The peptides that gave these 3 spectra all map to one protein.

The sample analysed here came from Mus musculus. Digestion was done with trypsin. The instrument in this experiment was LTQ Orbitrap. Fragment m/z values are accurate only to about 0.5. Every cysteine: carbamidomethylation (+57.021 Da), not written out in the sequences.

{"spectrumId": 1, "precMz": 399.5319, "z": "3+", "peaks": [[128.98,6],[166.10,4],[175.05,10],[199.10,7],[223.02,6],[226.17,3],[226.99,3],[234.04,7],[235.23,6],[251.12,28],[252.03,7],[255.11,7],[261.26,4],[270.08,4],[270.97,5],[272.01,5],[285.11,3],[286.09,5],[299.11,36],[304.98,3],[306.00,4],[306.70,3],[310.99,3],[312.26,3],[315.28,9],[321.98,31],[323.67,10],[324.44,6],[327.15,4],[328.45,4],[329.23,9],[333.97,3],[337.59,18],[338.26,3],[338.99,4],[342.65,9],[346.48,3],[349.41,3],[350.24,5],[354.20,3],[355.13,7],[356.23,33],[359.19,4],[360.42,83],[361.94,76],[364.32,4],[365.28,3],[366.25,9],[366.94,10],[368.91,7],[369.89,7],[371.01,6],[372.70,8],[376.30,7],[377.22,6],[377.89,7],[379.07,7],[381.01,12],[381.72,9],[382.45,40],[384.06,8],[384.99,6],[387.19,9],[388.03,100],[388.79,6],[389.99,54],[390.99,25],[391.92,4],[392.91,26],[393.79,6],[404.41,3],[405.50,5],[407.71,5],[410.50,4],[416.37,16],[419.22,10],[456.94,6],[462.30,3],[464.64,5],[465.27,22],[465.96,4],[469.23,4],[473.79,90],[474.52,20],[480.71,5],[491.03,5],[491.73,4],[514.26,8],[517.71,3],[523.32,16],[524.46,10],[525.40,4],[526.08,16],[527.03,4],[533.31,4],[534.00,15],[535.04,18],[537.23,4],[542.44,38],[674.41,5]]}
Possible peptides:
  LHDGNHYVNK - 99%
Fragment assignments:
388.03	y(6)(2+)
473.79	y(8)(2+)
360.42	y(3)
361.94	y(9)(3+)
542.44	y(9)(2+)
251.12	b(2)
337.59	b(6)(2+)
416.37	y(7)(2+)
523.32	y(4)
526.08	b(9)(2+)
419.22	b(7)(2+)
366.25	b(3)
674.41	b(6)
261.26	y(2)
537.23	b(5)

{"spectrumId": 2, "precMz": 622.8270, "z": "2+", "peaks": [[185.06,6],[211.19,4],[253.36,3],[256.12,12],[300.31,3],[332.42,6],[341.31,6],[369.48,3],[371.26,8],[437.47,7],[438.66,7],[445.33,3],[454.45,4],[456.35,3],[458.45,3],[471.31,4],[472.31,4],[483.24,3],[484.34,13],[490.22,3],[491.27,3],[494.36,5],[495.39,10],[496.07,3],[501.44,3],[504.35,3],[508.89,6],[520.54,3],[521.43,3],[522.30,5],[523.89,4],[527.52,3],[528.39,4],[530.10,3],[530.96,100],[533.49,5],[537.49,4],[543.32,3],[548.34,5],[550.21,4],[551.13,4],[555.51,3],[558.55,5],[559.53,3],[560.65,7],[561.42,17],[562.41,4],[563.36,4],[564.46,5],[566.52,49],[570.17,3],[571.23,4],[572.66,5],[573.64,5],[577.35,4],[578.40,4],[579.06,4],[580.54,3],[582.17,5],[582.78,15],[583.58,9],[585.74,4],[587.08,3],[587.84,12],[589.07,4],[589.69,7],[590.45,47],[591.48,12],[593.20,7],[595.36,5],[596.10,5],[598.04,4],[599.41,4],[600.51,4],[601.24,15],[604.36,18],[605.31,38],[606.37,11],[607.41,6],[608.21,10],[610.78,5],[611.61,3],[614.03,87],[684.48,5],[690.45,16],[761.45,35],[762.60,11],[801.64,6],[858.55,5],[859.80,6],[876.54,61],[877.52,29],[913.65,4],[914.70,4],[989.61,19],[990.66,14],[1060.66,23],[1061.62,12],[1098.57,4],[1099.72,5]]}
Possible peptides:
  IAALDAENDGKK - 99%
Fragment assignments:
530.96	y(10)(2+)
614.03	precursor-H2O(2+)
876.54	y(8)
566.52	y(11)(2+)
761.45	y(7)
877.52	y(8) iso1
1060.66	y(10)
989.61	y(9)
561.42	y(5)
690.45	y(6)
990.66	y(9) iso1
484.34	b(5)
1061.62	y(10) iso1
256.12	b(3)
762.60	y(7) iso1
495.39	y(9)(2+)
332.42	y(3)
341.31	a(4)
684.48	b(7)
858.55	y(8)-H2O
537.49	b(6)-H2O
562.41	y(5) iso1
1098.57	b(11)
913.65	b(9)
456.35	a(5)
555.51	b(6)
369.48	b(4)

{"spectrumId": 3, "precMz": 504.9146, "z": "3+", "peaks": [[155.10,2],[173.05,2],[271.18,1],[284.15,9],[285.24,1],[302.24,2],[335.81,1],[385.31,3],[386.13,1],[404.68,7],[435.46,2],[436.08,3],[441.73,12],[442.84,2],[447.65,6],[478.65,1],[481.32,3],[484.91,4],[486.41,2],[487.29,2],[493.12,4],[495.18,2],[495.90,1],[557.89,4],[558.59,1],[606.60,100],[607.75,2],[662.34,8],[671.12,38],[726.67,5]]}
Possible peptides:
  ATEPDDDVELRPR - 99%
Fragment assignments:
606.60	y(10)(2+)
671.12	y(11)(2+)
441.73	y(11)-H2O(3+)
284.15	b(3)-H2O
404.68	y(10)(3+)
447.65	y(11)(3+)
557.89	y(9)(2+)
385.31	y(6)(2+)
481.32	y(12)(3+)
173.05	b(2)

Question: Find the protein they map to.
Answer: Eukaryotic translation initiation factor 2-alpha kinase 3 (Eif2ak3, Q9Z2B5).

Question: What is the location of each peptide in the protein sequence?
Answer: ATEPDDDVELRPR (85-97), IAALDAENDGKK (111-122), LHDGNHYVNK (824-833).

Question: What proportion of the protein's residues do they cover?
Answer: Coverage 3% (35/1114 residues).